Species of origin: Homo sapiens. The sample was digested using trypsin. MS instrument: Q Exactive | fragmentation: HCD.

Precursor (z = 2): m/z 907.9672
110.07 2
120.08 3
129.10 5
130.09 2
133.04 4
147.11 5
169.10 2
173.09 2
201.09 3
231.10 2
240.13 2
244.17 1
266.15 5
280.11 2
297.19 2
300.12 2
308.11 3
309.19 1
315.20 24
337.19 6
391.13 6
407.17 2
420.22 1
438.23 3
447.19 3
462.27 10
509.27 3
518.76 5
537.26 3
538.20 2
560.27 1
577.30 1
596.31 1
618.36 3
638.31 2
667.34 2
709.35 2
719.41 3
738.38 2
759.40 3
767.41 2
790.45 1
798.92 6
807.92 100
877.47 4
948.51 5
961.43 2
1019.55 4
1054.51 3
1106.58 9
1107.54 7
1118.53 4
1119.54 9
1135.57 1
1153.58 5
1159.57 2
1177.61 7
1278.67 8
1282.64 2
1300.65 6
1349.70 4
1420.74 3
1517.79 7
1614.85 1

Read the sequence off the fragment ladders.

Precursor neutral mass is 1813.920 Da (m/z 907.9672, charge state 2+).

The y ions, taken from the C-terminus, build up from water plus a proton (19.018):
y1 147.11: +128.09 = K
y3 315.20: +168.09 = a gap consistent with A + P
y4 462.27: +147.07 = F
y? 618.36: +156.09 = a gap consistent with R, or G + V
y? 719.41: +101.05 = T
y? 790.45: +71.04 = A
y? 877.47: +87.02 = S
y? 948.51: +71.04 = A
y? 1019.55: +71.04 = A
y? 1106.58: +87.03 = S
y? 1177.61: +71.03 = A
y? 1278.67: +101.06 = T
y? 1349.70: +71.03 = A
y? 1420.74: +71.04 = A
y? 1517.79: +97.05 = P
y? 1614.85: +97.06 = P
From the last y ion up to MH+: 200.08 = a gap consistent with A + E

b ladder as read from the N-terminus, with a proton (1.007) as the base:
b2 201.09: +200.08 = a gap consistent with A + E
b? 537.26: +336.17 = an unread stretch
b? 638.31: +101.05 = T
b? 709.35: +71.04 = A

The steps fix [200.08]PPAATASAASAT[156.09]F[168.09]K, where a mass stands for residues that they leave open.

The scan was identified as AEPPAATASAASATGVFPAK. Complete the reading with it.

The gap of 200.08 is AE, calculated 200.080.
The gap of 156.09 is GV, calculated 156.090.
The gap of 168.09 is PA, calculated 168.090.
The peptide's calculated mass is 1813.921 Da.

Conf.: very high, 99%
Matched peaks: y18++ 807.92; y3 315.20; y4 462.27; y12 1106.58; y14 1278.67; y13 1177.61; y17 1517.79; y18-H2O++ 798.92; int(PPAA) 337.19; y10 948.51; int(PPA) 266.15; y1-H2O 129.10; y1 147.11; y15 1349.70; y9 877.47; y11 1019.55; int(PPAAT) 438.23; imm. F 120.08; a6 509.27; y17++ 759.40; b6 537.26; y7 719.41; b2 201.09; y16 1420.74; y6 618.36; int(PA) 169.10; a2 173.09; b7 638.31; y1-NH3 130.09; int(PAA) 240.13; y3-H2O 297.19; b8 709.35; y18 1614.85; y8 790.45